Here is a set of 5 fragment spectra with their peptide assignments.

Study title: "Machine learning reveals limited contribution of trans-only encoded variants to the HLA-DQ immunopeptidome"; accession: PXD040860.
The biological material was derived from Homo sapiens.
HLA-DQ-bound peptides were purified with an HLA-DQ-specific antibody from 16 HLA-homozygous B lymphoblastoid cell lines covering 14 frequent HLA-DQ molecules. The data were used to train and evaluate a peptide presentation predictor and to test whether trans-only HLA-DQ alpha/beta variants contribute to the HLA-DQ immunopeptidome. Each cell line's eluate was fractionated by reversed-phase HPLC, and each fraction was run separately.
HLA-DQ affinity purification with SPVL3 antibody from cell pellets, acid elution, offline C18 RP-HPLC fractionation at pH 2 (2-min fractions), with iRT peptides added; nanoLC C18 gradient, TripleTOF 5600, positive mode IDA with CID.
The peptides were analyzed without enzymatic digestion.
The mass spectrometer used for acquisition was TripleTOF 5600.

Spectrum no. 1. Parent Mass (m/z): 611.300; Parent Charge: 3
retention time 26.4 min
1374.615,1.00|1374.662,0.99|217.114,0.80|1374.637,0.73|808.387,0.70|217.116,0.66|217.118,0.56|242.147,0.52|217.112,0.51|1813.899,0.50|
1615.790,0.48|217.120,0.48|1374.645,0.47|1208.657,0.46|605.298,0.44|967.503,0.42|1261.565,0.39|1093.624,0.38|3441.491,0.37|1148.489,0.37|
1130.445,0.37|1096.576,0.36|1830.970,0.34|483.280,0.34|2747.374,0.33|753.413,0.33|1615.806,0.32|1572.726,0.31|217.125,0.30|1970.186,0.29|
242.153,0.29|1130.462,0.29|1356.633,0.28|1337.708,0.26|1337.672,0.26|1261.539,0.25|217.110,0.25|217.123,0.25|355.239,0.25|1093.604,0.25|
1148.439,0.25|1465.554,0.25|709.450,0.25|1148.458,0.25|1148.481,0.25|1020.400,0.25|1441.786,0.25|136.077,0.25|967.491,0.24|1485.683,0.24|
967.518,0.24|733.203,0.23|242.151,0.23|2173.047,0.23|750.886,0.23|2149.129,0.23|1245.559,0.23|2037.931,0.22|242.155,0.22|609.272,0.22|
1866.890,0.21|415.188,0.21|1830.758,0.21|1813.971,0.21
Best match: IQLIQNHFVDEYDPT (confidence 99%)
Precursor neutral mass: 1830.878 Da
Fragment ions: y2 217.118; b2 242.151; b3 355.239; b9 1093.624; b10 1208.657; b11 1337.672; b12 2+ 750.886; b13 1615.790; b13 2+ 808.387; y13-H2O 1572.726; parent-H2O 3+ 605.298; Imm-Y 136.077

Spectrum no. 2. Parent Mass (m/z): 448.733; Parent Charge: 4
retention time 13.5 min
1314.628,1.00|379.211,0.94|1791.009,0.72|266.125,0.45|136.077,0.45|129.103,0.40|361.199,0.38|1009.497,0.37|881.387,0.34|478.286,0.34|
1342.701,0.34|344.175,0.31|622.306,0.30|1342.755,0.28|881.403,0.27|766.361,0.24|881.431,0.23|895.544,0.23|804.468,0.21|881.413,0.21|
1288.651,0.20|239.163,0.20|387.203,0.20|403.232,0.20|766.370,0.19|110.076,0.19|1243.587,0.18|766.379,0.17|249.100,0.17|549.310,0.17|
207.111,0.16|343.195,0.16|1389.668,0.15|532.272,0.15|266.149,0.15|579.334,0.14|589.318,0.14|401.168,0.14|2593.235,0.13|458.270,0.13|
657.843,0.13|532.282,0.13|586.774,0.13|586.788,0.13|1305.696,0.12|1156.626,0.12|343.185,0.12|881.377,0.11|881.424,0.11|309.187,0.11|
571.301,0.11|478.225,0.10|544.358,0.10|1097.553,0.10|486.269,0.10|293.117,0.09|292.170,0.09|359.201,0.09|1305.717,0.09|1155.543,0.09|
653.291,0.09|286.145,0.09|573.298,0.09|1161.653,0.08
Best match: HQLVAAYKDAYERDL (confidence 99%)
Precursor neutral mass: 1790.903 Da
Fragment ions: y3 403.232; y4 532.272; y6 766.370; y7 881.403; y8 1009.497; y9 2+ 586.788; y10 1243.587; y10 2+ 622.306; y11 1314.628; b2 266.125; b3 379.211; b4 478.286; b5 549.310; b10 1097.553; b12 1389.668; y9-NH3 1155.543; b2-NH3 249.100; b3-H2O 361.199; b5-NH3 532.282; b7-NH3 766.379; Imm-Y 136.077

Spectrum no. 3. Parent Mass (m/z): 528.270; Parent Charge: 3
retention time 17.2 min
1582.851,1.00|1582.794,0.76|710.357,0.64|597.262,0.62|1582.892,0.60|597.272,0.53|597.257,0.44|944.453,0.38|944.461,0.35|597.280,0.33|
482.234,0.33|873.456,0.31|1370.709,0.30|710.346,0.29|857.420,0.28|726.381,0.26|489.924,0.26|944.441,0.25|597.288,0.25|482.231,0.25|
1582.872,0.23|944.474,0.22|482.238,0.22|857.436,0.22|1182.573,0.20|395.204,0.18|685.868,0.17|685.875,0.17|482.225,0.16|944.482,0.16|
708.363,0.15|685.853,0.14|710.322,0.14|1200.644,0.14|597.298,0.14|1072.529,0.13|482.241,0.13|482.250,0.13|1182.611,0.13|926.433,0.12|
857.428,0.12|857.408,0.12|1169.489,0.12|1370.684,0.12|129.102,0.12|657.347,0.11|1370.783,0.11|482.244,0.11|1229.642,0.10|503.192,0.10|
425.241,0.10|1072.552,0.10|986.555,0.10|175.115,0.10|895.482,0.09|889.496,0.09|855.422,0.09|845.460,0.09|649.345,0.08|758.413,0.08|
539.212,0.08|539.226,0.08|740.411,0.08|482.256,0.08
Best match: DPGLQKSFLDSGYR (confidence 99%)
Precursor neutral mass: 1581.788 Da
Fragment ions: y3 395.204; y4 482.234; y5 597.262; y6 710.346; y7 857.420; y8 944.453; y9 1072.552; y11 2+ 657.347; y12 1370.709; y12 2+ 685.853; y13 3+ 489.924; b7 726.381; b8 873.456; y8-H2O 926.433; y10-H2O 1182.573; b7-H2O 708.363; b8-H2O 855.422; parent 1582.794

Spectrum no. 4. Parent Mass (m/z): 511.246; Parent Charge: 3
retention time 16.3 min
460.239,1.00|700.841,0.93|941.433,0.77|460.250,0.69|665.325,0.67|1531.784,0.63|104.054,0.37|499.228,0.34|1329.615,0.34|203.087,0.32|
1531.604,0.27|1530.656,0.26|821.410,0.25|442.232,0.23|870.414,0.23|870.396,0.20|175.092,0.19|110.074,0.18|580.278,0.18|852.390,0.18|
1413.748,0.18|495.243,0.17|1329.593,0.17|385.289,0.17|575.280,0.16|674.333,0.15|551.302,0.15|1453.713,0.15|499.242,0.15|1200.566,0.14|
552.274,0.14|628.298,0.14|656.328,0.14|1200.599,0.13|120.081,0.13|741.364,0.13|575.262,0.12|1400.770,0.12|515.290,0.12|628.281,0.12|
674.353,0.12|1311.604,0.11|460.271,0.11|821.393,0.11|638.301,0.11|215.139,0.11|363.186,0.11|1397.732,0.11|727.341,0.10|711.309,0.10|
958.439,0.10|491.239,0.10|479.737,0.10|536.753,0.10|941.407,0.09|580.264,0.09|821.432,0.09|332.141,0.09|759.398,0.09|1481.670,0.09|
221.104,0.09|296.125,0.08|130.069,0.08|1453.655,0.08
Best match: MAEIEHFVDPSEK (confidence 99%)
Precursor neutral mass: 1530.716 Da
Fragment ions: y3 363.186; y4 460.239; y5 575.262; y6 674.333; y7 821.410; y8 2+ 479.737; y10 1200.599; y11 1329.615; y11 2+ 665.325; y12 2+ 700.841; b2 203.087; b6 711.309; y2-NH3 2+ 130.069; y4-H2O 442.232; y6-H2O 656.328; y8-NH3 941.433; y11-H2O 1311.604; a2 175.092; internal HFVD 499.228; Imm-M 104.054; Imm-H 110.074; Imm-F 120.081

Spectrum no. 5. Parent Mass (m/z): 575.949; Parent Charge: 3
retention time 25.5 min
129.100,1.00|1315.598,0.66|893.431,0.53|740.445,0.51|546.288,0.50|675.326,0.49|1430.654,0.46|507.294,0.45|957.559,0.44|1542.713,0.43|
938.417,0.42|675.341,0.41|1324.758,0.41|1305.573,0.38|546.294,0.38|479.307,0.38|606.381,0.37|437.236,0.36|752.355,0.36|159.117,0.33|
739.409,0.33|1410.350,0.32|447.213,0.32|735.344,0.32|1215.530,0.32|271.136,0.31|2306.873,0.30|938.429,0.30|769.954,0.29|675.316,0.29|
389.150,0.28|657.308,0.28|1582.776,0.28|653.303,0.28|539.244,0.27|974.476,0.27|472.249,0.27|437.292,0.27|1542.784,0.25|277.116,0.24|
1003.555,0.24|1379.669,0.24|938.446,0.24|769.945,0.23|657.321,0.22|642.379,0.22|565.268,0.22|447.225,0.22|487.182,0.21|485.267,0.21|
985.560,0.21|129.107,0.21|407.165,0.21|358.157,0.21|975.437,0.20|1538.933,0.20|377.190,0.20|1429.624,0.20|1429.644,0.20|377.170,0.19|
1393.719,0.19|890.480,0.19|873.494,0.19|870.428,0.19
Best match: VFENYVADIEVDGKQ (confidence 90%)
Precursor neutral mass: 1724.825 Da
Fragment ions: y4 447.225; y5 546.288; y6 675.326; y9 974.476; b5 653.303; b6 752.355; b8 938.429; y6-H2O 657.321; b6-NH3 735.344